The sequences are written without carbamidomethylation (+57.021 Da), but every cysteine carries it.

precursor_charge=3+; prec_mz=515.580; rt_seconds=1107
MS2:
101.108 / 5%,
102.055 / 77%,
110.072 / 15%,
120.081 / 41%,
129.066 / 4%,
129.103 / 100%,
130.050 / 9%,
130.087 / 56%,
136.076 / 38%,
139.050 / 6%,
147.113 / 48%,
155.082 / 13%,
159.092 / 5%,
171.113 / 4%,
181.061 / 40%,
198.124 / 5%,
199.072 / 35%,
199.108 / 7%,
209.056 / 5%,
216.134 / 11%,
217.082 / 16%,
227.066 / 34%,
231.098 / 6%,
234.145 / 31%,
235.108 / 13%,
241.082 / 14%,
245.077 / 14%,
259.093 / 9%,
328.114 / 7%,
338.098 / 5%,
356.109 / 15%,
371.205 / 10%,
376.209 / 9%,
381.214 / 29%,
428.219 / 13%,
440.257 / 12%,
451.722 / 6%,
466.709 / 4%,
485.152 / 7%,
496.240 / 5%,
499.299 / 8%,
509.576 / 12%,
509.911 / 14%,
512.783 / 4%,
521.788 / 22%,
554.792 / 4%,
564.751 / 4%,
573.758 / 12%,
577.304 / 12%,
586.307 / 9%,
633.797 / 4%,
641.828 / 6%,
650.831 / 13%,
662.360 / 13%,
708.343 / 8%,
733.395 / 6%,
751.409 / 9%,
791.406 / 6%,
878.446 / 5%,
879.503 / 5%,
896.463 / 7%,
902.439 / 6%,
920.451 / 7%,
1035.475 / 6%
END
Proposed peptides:
1) EDEEYKRVDFSK (prob. 99%)
Modified residues: none; Elemental formula: C67H101N17O25; Theoretical neutral mass: 1543.7155 Da; Explained intensity: 75%; Backbone bonds with an ion: 10 of 11; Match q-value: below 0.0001; Taxon: Mus musculus; Residues whose order the peaks leave open: R7-V8
Identified fragments: K immonium at 101.108, a1 at 102.055, F immonium at 120.081, y1-18 at 129.103, y1-17 at 130.087, Y immonium at 136.076, y1 at 147.113, y2-18 at 216.134, a2 at 217.082, b2-18 at 227.066, internal-EE-28 at 231.098, y2 at 234.145, internal-FS at 235.108, internal-EE-18 at 241.082, b2 at 245.077, internal-EE at 259.093, b3-18 at 356.109, internal-RVD at 371.205, y6^2 at 376.209, y3 at 381.214, y7^2 at 440.257, b7-18^2 at 466.709, b4-18 at 485.152, y4 at 496.240, internal-KRVD at 499.299, p-18^3 at 509.576, p-18^3 M+1 at 509.911, y8-18^2 at 512.783, y8^2 at 521.788, b9-18^2 at 573.758, y5-18 at 577.304, y9^2 at 586.307, y10-18^2 at 641.828, y10^2 at 650.831, y11^2 at 708.343, y6-18 at 733.395, y6 at 751.409, y7 at 879.503

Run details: The sample under study is from Mus musculus. The proteins underwent trypsin digestion. Ion dissociation was performed by HCD.